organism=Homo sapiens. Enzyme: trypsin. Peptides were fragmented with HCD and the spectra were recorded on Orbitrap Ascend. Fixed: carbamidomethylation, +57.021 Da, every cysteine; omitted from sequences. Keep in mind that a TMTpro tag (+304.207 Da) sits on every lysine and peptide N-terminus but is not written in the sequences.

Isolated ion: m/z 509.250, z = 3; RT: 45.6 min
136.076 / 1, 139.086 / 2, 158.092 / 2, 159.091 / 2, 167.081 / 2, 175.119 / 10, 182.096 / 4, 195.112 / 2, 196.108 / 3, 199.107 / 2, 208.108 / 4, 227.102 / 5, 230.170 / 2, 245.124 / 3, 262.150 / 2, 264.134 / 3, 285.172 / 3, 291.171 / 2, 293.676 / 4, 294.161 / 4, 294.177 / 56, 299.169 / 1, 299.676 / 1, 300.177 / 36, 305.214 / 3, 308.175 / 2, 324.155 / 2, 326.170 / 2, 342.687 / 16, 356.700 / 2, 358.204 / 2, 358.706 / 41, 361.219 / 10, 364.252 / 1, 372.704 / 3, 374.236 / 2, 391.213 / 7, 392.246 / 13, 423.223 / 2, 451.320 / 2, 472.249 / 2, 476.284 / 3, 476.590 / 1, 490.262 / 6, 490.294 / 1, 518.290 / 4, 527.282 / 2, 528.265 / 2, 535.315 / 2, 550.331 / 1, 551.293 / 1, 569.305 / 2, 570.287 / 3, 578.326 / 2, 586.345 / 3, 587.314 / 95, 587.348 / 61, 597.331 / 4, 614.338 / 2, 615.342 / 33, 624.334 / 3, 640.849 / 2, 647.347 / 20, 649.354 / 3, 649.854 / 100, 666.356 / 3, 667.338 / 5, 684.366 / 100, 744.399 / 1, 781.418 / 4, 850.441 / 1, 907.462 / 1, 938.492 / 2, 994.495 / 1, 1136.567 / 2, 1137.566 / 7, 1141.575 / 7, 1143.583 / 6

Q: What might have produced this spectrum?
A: SWS[Phospho]PPPEVSR, probability 0.99

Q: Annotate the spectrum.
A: y1-NH3 158.09, imm. W 159.09, y1 175.12, int PP 195.11, int PE-CO 199.11, int PE 227.10, y2-NH3 245.12, y2 262.15, y5^2 294.16, cleaved tag 305.21, int PPE 324.16, int PEV 326.17, y6^2 342.69, y3 361.22, a1 364.25, y7^2 391.21, b1 392.25, int PPEV 423.22, y4-H2O 472.25, parent-H3PO4^3 476.59, y4 490.26, a2 550.33, y5-H2O 569.31, y5-NH3 570.29, b2 578.33, y5 587.31, b3-H3PO4 647.35, y6-H2O 666.36, y6-NH3 667.34, y6 684.37, b4-H3PO4 744.40, y7 781.42, y8-H3PO4 850.44

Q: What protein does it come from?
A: Acetyl-coenzyme A synthetase, cytoplasmic (ACSS2, Q9NR19), residues 28 to 37.